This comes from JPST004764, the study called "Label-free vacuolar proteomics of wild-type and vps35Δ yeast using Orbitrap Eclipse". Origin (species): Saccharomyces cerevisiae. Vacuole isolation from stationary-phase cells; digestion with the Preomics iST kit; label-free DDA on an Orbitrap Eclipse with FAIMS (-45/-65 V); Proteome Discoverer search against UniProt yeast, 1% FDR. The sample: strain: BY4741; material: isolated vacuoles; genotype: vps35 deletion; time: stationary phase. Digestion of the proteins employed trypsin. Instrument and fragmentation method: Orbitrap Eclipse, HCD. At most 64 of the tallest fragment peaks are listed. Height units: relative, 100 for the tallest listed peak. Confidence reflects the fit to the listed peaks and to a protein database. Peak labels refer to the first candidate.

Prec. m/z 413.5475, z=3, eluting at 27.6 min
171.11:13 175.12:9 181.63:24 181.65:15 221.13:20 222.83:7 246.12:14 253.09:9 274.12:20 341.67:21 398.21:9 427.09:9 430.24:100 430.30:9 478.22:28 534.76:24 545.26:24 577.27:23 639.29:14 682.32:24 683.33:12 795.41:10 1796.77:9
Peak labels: 430.24 = y(4); 478.22 = y(8)(2+); 545.26 = y(5); 682.32 = y(6); 534.76 = y(9)(2+); 341.67 = y(6)(2+); 274.12 = LC(cam) internal; 246.12 = LC(cam)-CO internal; 171.11 = b(2); 795.41 = y(7); 253.09 = HD internal; 398.21 = y(7)(2+); 175.12 = y(1)
Best match: GLLC(cam)LHDPASR
Estimated probability: 99%
Alternative assignments: none found
Mods: carbamidomethylation on C4
Formula: C52H87N17O16S
Calculated mass: 1237.6237 Da
Bonds covered: 7 of 10
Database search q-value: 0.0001
From protein: Serine/threonine-protein kinase ENV7 (ENV7, Q12003)
Residues: 156-166
Order not shown by the fragments: G1-L2, P8-S10